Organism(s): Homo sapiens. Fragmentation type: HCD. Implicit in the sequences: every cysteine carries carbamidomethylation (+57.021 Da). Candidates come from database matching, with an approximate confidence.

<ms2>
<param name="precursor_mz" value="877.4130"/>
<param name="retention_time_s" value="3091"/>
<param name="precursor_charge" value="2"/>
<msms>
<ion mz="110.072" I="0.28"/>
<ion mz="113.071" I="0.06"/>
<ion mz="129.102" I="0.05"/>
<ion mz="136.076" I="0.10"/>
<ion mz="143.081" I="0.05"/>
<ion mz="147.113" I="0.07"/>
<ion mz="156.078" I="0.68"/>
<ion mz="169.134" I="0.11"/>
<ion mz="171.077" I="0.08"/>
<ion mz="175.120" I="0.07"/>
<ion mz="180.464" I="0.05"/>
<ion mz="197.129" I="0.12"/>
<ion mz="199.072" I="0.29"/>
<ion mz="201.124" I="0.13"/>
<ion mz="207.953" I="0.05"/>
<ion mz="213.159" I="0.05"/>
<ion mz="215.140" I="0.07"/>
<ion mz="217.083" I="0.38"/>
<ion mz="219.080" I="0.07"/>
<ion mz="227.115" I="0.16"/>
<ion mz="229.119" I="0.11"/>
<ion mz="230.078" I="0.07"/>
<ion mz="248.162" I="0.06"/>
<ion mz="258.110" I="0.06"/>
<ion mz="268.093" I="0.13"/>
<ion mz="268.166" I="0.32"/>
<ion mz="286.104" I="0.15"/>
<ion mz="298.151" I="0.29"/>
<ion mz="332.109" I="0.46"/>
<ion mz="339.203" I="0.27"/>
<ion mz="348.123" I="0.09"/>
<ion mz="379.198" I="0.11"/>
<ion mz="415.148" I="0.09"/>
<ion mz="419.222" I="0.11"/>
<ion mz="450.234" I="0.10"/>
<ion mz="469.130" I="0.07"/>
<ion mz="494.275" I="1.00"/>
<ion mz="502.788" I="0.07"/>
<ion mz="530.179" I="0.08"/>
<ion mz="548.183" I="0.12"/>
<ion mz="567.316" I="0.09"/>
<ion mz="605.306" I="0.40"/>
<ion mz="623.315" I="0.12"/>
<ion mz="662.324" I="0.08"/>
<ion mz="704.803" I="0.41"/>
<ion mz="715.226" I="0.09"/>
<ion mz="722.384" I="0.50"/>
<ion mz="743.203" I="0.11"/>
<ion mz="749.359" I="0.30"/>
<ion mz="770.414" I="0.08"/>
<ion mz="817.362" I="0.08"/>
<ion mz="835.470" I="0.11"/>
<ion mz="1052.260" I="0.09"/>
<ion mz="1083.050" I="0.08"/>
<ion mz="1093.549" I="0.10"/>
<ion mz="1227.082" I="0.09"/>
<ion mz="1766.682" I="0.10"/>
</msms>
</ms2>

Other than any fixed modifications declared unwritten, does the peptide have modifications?
Nope.

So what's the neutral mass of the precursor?
The neutral mass is 1752.811 Da, from (m/z − 1.00728) × 2.

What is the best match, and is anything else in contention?
DTSEDIEELVEPVAAH
Confidence: 99%

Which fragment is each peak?
110.072: imm H, 143.081: internal-AA, 156.078: y1, 169.134: internal-PV-CO, 197.129: internal-PV, 199.072: b2-H2O, 201.124: internal-DI-CO, 213.159: internal-LV, 217.083: b2, 227.115: y2, 229.119: internal-DI, 268.166: internal-PVA, 286.104: b3-H2O, 298.151: y3, 332.109: internal-SED, 339.203: internal-PVAA, 415.148: b4-H2O, 494.275: y5, 530.179: b5-H2O, 548.183: b5, 605.306: y6-H2O, 623.315: y6, 722.384: y7, 835.470: y8, 1093.549: y10

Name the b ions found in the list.
b2 and b5.

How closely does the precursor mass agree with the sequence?
theoretical_mz=877.4100; error=+3.5 ppm.

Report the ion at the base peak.
m/z 494.275 is due to y5, that is, the last 5 residues (PVAAH), charge 1+.